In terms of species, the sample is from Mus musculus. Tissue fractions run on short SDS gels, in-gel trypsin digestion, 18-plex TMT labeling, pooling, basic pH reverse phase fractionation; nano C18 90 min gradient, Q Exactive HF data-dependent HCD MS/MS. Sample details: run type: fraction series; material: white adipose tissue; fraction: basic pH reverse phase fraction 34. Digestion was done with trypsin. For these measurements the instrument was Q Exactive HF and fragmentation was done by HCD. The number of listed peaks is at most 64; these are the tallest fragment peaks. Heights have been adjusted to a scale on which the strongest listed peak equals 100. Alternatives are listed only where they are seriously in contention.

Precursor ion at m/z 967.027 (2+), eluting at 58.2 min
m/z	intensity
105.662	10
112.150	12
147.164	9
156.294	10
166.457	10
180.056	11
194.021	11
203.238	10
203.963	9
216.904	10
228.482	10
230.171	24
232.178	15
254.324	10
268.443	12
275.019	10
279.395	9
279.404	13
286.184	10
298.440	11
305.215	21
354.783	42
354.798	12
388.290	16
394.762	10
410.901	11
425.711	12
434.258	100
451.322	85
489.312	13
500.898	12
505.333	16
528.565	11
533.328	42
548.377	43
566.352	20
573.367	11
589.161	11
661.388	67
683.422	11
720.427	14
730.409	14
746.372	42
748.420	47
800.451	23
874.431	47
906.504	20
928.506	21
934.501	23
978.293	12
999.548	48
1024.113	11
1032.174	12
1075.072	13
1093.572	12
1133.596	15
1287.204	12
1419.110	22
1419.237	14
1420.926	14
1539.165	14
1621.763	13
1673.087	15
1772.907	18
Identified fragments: y(1)+ = 451.32; y(2)+ = 566.35; y(4)+ = 800.45; y(5)+ = 928.51; y(6)+ = 999.55; b(1)+ = 434.26; b(2)+ = 533.33; b(3)+ = 661.39; b(4)+ = 748.42; b(5)+ = 934.50; b(7)+ = 1133.60; b(4)-H2O+ = 730.41; a(2)+ = 505.33; a(4)+ = 720.43; a(5)+ = 906.50; intact tag = 305.22
ID: [+304.2071]-EVQSWAQSFDK[+304.2071] (0.99)
Molecular formula: C75[13C]14H135N17[15N]4O26
Calculated mass: 1932.0238 Da
Explained intensity: 45%
Bonds covered: 9 of 10
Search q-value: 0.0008
Order not fixed by the main ion series: S8-F9